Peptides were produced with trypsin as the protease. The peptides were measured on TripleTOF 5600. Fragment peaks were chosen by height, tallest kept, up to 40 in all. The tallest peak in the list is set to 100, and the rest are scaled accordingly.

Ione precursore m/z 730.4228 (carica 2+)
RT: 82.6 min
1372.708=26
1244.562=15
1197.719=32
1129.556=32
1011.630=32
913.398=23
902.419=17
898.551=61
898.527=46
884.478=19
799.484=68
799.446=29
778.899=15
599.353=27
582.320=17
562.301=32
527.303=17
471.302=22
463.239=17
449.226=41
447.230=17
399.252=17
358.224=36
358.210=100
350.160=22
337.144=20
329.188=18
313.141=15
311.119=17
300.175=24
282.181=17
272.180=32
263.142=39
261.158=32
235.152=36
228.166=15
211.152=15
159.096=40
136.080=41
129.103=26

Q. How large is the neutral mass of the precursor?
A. From (m/z − 1.00728) × 2 we get 1458.831 Da.

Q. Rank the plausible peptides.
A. VYWLVSLQLPNK
Estimated confidence: 0.99

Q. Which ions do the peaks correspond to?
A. y1-H2O (129.10), immonium Y (136.08), immonium W (159.10), y2 (261.16), b2 (263.14), internal SLQ (329.19), y3 (358.21), b3 (449.23), internal YWL (463.24), y4 (471.30), b4 (562.30), y5-NH3 (582.32), y5 (599.35), y7 (799.48), y8 (898.53), y9 (1011.63), y10 (1197.72)

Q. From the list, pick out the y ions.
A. y2, y3, y4, y5, y7, y8, y9 and y10.

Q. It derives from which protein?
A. V-type proton ATPase subunit C (CHLRE_06g250250v5, A8HYU2), residues 2 to 13.

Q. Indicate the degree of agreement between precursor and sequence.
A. Error in ppm: +5.2 (calculated m/z 730.4190).

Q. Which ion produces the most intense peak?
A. m/z 358.210, ion y3, the last 3 residues (PNK), charge 1+.